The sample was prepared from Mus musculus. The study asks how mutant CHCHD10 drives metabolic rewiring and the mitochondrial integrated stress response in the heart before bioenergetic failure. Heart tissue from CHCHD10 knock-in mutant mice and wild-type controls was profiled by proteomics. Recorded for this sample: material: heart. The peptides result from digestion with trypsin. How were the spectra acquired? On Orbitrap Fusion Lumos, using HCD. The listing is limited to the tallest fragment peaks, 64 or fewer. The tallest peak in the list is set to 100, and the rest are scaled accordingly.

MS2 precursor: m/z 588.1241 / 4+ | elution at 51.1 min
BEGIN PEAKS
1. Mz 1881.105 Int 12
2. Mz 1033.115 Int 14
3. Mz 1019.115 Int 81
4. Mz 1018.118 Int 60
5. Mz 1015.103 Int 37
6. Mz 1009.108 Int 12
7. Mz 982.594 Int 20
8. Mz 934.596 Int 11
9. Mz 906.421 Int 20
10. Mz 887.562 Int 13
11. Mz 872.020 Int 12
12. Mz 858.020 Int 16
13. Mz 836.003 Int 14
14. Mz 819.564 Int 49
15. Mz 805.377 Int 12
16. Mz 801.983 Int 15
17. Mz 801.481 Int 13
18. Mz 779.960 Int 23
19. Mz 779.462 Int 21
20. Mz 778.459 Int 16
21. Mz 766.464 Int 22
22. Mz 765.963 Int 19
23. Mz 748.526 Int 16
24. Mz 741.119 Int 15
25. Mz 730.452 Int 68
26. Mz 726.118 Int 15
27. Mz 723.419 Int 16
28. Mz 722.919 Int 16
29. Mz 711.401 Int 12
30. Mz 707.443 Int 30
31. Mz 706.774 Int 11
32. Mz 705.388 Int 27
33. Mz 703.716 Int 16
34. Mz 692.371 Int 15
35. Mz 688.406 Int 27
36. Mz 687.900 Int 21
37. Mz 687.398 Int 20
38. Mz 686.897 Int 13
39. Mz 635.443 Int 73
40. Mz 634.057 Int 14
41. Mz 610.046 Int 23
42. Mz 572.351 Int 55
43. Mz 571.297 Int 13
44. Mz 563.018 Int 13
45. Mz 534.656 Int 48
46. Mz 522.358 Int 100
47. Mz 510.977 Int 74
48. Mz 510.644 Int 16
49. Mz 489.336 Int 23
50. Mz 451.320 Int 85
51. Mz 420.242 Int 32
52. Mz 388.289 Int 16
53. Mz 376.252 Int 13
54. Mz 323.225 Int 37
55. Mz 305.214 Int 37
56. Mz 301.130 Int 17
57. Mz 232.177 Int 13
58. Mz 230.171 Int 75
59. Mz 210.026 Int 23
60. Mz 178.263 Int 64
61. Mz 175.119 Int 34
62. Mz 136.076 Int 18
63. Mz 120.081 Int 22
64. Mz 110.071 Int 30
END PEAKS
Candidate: [TMTpro]-DK[TMTpro]MK[TMTpro]DAIIAK[TMTpro]
Match probability: 99%
Formula: C81[13C]28H189N17[15N]8O27S
Precursor error: +2.8 ppm
Bonds covered: 7 of 9
Protein match: Programmed cell death 6-interacting protein (Pdcd6ip, Q9WU78)
Position in protein: 206-215
Organism: Mus musculus
Measured neutral mass: 2348.467 Da
Residues whose order the peaks leave open: K2-K4
Matched peaks: 522.358: y2, 451.320: y1, 510.977: b5+++, 635.443: y3, 572.351: b7+++, 819.564: y5, 534.656: b6+++, 305.214: whole tag, 420.242: b1, 610.046: b8+++, 766.464: b5++ isotope, 765.963: b5++, 858.020: b7++, 748.526: y4, 801.983: b6++ isotope, 801.481: b6++, 934.596: y6